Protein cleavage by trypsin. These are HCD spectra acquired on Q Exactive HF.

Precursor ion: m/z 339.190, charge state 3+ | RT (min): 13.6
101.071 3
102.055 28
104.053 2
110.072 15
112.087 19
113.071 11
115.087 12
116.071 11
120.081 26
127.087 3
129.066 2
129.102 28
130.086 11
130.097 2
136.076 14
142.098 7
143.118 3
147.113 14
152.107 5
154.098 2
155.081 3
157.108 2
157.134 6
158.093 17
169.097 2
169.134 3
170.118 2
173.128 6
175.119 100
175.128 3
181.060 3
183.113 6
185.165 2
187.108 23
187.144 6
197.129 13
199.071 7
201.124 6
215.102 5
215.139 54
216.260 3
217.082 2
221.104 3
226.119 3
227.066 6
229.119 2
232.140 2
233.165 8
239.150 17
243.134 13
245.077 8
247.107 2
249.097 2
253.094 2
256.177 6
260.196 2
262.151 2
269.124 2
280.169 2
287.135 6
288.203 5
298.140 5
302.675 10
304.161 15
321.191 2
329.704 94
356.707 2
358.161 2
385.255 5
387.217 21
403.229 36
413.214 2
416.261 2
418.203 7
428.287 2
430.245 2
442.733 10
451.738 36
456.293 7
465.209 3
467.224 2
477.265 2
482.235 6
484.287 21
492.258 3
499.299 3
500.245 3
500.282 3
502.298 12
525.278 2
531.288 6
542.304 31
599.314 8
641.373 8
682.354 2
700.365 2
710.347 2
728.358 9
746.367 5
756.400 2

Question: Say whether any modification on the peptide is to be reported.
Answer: No reportable modification.

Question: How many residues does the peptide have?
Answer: Residue count: 8.

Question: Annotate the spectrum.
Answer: {"175.119": "y1+ +R", "304.161": "y2+ +E", "403.229": "y3+ +V", "280.169": "y4++ +R", "329.704": "y5++ +V", "387.217": "y6++ +D", "451.738": "y7++ +E", "243.134": "b2+ +LE", "358.161": "b3+ +D", "356.707": "b6++ +VRV", "157.108": "y1-H2O+", "158.093": "y1-NH3+", "287.135": "y2-NH3+", "542.304": "y4-NH3+", "641.373": "y5-NH3+", "321.191": "y5-NH3++", "756.400": "y6-NH3+", "442.733": "y7-H2O++", "215.139": "a2+", "187.108": "internal-DV-CO", "201.124": "internal-VE-CO", "215.102": "internal-DV", "217.082": "internal-ED-CO", "227.066": "internal-ED-H2O", "229.119": "internal-VE", "245.077": "internal-ED", "256.177": "internal-VR", "484.287": "internal-VRVE", "500.245": "internal-EDVR", "102.055": "immonium E", "112.087": "immonium R-NH3"}

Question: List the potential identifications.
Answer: LEDVRVER
Estimated confidence: 99%

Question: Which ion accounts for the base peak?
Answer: At m/z 175.119 the ion is y1+, which denotes the last residue (R), charge 1+.

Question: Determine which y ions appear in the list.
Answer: y1, y2, y3, y4, y5, y6 and y7.

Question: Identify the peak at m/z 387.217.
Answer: The peak at m/z 387.217 comes from y6++, that is, the last 6 residues (DVRVER), charge 2+.

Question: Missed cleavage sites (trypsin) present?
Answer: The chain stayed uncut after R5, which makes 1.